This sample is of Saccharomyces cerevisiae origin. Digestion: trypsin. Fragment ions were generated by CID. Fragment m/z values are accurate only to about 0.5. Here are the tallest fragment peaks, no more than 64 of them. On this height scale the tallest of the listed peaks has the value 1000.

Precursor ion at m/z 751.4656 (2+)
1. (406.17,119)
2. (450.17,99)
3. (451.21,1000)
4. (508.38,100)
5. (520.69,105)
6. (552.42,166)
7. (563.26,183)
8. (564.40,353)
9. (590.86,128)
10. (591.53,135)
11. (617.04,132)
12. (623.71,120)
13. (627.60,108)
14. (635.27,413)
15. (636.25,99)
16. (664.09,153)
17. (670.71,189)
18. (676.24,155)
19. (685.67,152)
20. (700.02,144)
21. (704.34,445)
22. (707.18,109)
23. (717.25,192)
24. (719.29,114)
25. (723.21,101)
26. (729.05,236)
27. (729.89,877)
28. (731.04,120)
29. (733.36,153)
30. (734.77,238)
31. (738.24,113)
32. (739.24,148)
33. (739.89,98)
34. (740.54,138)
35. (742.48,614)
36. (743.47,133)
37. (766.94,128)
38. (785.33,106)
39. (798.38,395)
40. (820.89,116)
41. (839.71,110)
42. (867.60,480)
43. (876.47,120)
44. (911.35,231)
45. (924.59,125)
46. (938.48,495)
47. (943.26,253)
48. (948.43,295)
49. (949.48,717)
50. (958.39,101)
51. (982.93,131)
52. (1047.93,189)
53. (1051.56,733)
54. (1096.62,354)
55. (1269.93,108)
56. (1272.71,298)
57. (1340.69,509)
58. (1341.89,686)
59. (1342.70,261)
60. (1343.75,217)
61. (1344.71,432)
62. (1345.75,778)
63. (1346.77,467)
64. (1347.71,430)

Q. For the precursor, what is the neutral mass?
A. 1500.917 Da [(m/z − 1.00728) × 2].

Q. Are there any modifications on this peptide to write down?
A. Yes, it bears an iTRAQ 8-plex tag on the N-terminus and an iTRAQ 8-plex tag on K8.

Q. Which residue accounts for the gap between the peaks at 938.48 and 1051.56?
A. That is a gap of 113.08, so it matches leucine or isoleucine (L/I) (residue mass 113.08).

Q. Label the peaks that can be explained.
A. 406.17 b1; 451.21 y1; 563.26 a3; 564.40 y2; 635.27 y3; 636.25 y3 iso1; 704.34 b4; 742.48 parent-H2O++; 798.38 y4; 938.48 b6; 1051.56 b7; 1096.62 y7

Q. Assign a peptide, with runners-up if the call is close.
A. [+304.2054]-TNALYAIK[+304.2054] (confidence 99%)

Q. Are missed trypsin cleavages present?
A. No missed sites.

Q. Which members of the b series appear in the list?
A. b1, b4, b6 and b7.

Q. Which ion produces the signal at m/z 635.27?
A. The m/z 635.27 peak is y3, meaning the last 3 residues (AIK), charge 1+.